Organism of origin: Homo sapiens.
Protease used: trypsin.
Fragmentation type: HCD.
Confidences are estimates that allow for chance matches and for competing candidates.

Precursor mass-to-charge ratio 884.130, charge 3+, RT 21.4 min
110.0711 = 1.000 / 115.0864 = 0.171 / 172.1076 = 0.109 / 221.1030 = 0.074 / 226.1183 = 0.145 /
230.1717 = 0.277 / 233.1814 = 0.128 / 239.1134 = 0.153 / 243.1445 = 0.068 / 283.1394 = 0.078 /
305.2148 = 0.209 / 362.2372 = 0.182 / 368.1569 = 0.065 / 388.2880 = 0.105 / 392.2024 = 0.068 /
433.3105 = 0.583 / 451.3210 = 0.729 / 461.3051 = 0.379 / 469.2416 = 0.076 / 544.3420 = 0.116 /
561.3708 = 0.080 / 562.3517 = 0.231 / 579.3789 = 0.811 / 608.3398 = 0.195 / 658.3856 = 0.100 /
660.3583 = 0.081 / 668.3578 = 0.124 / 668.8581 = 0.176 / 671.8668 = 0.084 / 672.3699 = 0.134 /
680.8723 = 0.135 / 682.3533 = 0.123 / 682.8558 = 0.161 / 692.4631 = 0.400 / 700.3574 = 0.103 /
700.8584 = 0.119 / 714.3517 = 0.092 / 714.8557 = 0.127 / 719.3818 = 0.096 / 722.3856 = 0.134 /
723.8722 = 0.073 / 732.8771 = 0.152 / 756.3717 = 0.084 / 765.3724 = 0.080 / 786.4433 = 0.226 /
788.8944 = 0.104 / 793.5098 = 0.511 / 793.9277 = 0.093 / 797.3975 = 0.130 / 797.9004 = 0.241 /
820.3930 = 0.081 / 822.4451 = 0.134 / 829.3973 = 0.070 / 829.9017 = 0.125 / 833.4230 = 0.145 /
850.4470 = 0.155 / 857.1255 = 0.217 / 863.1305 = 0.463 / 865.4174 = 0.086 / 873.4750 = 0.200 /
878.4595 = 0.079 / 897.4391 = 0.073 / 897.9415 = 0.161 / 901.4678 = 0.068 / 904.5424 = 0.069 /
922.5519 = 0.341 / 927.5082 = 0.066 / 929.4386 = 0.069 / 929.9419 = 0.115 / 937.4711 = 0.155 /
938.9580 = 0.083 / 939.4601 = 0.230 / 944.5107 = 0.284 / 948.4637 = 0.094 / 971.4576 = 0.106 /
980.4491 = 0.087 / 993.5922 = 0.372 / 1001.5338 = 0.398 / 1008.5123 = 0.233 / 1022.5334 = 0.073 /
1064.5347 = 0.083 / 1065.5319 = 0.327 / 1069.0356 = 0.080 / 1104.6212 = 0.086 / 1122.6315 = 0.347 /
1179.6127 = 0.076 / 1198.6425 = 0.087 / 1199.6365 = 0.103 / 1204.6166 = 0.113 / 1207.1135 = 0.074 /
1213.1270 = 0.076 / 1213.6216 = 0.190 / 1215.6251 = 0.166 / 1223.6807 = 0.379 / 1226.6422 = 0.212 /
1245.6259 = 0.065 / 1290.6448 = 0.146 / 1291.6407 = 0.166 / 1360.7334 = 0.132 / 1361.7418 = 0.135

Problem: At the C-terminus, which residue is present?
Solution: K, that is, lysine.

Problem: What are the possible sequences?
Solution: [TMTpro]-GVM[Oxidation]GGQSAGPQHTEAETIQK[TMTpro]
Estimated confidence: 0.99

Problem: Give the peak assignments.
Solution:
imm(H)	110.0711
internal HT-H2O	221.1030
internal PQ	226.1183
internal HT	239.1134
internal GPQ	283.1394
cleaved tag	305.2148
b1	362.2372
internal HTE	368.1569
a2	433.3105
y1	451.3210
b2	461.3051
b3-CH4SO	544.3420
y2-H2O	561.3708
y2-NH3	562.3517
y2	579.3789
b3	608.3398
b5-CH4SO	658.3856
y9-H2O++	671.8668
y9-H2O++ 13C	672.3699
y9++	680.8723
y3	692.4631
b12++	714.3517
b12++ 13C	714.8557
b5	722.3856
b13-NH3++	756.3717
b6-CH4SO	786.4433
y4	793.5098
b14-H2O++	820.3930
a6	822.4451
b14++	829.3973
b14++ 13C	829.9017
b6-NH3	833.4230
b6	850.4470
b7-CH4SO	873.4750
precursor-NH3+++	878.4595
y5-H2O	904.5424
y5	922.5519
b16++	929.4386
b16++ 13C	929.9419
b7	937.4711
b8-CH4SO	944.5107
b17-NH3++	971.4576
y6	993.5922
b9-CH4SO	1001.5338
b8	1008.5123
b9	1065.5319
y7-H2O	1104.6212
y7	1122.6315
y8	1223.6807
b11-CH4SO	1226.6422
b11	1290.6448
b11 13C	1291.6407
y9	1360.7334
y9 13C	1361.7418

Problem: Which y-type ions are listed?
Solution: y1, y2, y3, y4, y5, y6, y7, y8 and y9.